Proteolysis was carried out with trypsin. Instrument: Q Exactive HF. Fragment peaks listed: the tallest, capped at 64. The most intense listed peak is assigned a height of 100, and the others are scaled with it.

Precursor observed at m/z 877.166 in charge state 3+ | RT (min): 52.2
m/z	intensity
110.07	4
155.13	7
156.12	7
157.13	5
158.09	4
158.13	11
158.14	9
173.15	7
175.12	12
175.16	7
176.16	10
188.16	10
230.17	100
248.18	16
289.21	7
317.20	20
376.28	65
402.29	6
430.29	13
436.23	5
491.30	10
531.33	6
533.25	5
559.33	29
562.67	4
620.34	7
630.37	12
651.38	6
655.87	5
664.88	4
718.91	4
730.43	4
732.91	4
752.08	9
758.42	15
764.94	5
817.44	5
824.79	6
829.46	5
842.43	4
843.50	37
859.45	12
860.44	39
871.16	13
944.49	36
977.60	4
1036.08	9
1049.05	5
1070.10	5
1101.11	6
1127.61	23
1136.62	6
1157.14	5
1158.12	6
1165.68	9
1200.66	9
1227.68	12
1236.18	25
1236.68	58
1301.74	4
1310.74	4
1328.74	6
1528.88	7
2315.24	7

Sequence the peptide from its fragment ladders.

From precursor m/z 877.166 and charge 3+, the neutral mass comes to 2628.476 Da.

y series (read from the C-terminus; start 19.018, water plus a proton):
y1 376.28: +357.26 = K(+229.16)
y2 491.30: +115.02 = D
y3 620.34: +129.04 = E
y4 977.60: +357.26 = K(+229.16)
y6 1165.68: +188.08 = a gap that could be G + M, or S + T
y7 1328.74: +163.06 = Y
Taking the last y ion from MH+ leaves 1300.74 = an unread stretch

b ions, from the N-terminus, starting at a proton (1.007):
b1 317.20: +316.19 = S with the terminal +229.16
b2 430.29: +113.09 = L/I
b3 559.33: +129.04 = E
b4 630.37: +71.04 = A
b5 758.42: +128.05 = Q
b6 829.46: +71.04 = A
b7 944.49: +115.03 = D
b8 1301.74: +357.25 = K(+229.16)

From these steps alone: (tmt)-SLEAQADK(tmt)Y(188.08 Da)K(tmt)EDK(tmt). Each L may be isoleucine.

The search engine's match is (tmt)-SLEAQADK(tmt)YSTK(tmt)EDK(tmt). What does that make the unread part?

188.08: ST, 188.080 by calculation
Whole peptide: calculated 2628.478 Da, measured 2628.476.

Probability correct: 0.99
Peak labels:
* 230.17 = cleaved tag
* 289.21 = a(1)
* 317.20 = b(1)
* 376.28 = y(1)
* 402.29 = a(2)
* 430.29 = b(2)
* 491.30 = y(2)
* 531.33 = a(3)
* 559.33 = b(3)
* 620.34 = y(3)
* 630.37 = b(4)
* 651.38 = b(8)++
* 655.87 = y(7)-H2O++
* 664.88 = y(7)++
* 730.43 = a(5)
* 732.91 = b(9)++
* 758.42 = b(5)
* 829.46 = b(6)
* 843.50 = y(8)++
* 871.16 = p-H2O+++
* 944.49 = b(7)
* 977.60 = y(4)
* 1036.08 = y(12)++
* 1070.10 = b(13)++
* 1127.61 = b(14)++
* 1157.14 = y(14)++
* 1165.68 = y(6)
* 1301.74 = b(8)
* 1310.74 = y(7)-H2O
* 1328.74 = y(7)